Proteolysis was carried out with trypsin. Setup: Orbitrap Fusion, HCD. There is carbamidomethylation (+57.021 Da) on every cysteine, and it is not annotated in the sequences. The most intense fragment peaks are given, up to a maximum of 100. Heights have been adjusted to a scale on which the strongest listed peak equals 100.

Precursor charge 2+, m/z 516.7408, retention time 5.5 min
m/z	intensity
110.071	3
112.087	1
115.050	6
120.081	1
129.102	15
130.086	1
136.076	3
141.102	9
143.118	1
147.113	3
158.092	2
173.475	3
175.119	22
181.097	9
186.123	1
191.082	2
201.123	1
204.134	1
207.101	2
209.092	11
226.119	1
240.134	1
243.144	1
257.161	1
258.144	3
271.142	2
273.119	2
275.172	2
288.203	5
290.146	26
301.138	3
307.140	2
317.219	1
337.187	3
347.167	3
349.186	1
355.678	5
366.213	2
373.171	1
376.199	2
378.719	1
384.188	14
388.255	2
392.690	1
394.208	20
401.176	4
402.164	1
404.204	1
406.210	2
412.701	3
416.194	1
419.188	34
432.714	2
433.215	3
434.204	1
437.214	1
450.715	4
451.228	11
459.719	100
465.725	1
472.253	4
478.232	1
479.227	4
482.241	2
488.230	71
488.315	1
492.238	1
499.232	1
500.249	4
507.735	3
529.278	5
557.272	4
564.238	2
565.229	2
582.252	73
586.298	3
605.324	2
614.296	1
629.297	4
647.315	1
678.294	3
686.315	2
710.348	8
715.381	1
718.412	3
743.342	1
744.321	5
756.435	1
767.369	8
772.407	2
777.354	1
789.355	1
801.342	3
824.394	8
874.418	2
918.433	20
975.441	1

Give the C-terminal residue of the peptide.
Arginine, R.

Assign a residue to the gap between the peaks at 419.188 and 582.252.
The step is 163.064; tyrosine (Y) has residue mass 163.063 and matches it.

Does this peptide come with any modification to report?
Yes. Modification list: cyclisation to pyroglutamate on the N-terminus and a diglycine remnant of ubiquitin on K3.

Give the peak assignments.
175.119: y1 +R
290.146: y2 +D
419.188: y3 +E
582.252: y4 +Y
824.394: y5 +K(gg)
412.701: y5++
209.092: b2 +(pyro)-QP
451.228: b3 +K(gg)
614.296: b4 +Y
743.342: b5 +E
158.092: y1-NH3
273.119: y2-NH3
401.176: y3-H2O
402.164: y3-NH3
564.238: y4-H2O
565.229: y4-NH3
191.082: b2-H2O
433.215: b3-H2O
434.204: b3-NH3
181.097: a2
586.298: a4
507.735: precursor-H2O++
112.087: R-NH3 immonium
136.076: Y immonium

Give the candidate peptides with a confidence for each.
(pyro)-QPK(gg)YEDR, probability 99%

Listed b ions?
b2, b3, b4 and b5.

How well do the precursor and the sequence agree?
The theoretical value, m/z 516.7409, yields a relative error of -0.2 ppm.

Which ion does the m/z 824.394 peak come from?
The annotation at m/z 824.394 is y5, which stands for the last 5 residues (KYEDR), charge 1+.

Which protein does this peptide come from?
Cytochrome P450 2A4 (Cyp2a4, P15392), residues 340 to 346 (shared; other genes: 1).